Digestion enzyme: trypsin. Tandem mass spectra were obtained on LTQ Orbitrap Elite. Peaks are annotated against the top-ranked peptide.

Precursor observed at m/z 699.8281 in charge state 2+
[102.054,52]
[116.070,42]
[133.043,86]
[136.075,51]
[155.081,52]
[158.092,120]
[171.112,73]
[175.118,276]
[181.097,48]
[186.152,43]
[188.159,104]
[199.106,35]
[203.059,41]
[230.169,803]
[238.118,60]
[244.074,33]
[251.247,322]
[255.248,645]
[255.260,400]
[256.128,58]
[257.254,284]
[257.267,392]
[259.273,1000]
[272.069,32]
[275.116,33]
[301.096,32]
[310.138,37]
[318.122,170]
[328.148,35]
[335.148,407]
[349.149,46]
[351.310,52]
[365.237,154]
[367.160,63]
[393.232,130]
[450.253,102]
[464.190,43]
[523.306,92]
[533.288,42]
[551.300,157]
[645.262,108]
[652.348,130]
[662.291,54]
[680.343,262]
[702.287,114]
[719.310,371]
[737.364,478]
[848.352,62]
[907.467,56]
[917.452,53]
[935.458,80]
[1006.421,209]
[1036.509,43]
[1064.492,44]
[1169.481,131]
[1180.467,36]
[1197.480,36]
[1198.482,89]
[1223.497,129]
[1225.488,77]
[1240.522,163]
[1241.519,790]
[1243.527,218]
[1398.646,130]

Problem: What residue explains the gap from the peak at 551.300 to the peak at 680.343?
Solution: The interval measures 129.043 and matches glutamate (E), residue mass 129.043.

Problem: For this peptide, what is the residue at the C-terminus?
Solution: Arginine (R).

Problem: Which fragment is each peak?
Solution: 102.054 [imm E] | 133.043 [imm C(cam)] | 136.075 [imm Y] | 158.092 [y1-NH3+] | 175.118 [y1+] | 230.169 [whole tag] | 238.118 [internal GPT-H2O] | 256.128 [internal GPT] | 310.138 [internal PTE-H2O] | 318.122 [y2-NH3+] | 328.148 [internal PTE] | 335.148 [y2+] | 365.237 [a1+] | 393.232 [b1+] | 450.253 [b2+] | 464.190 [y3+] | 523.306 [a3+] | 533.288 [b3-H2O+] | 551.300 [b3+] | 645.262 [y5-NH3+] | 652.348 [a4+] | 662.291 [y5+] | 680.343 [b4+] | 702.287 [y6-NH3+] | 719.310 [y6+] | 737.364 [b5+] | 848.352 [y7+] | 907.467 [a7+] | 917.452 [b7-H2O+] | 935.458 [b7+] | 1006.421 [y9+] | 1398.646 [prec+]

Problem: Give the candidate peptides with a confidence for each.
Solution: (tmt)-YGTEGPTEC(cam)R (prob. 99%)

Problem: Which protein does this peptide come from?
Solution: Ribonuclease T2 (MGAL_10B012885, A0A8B6GFK3), residues 139 to 148.

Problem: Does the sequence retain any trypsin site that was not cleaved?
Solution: Count: 0.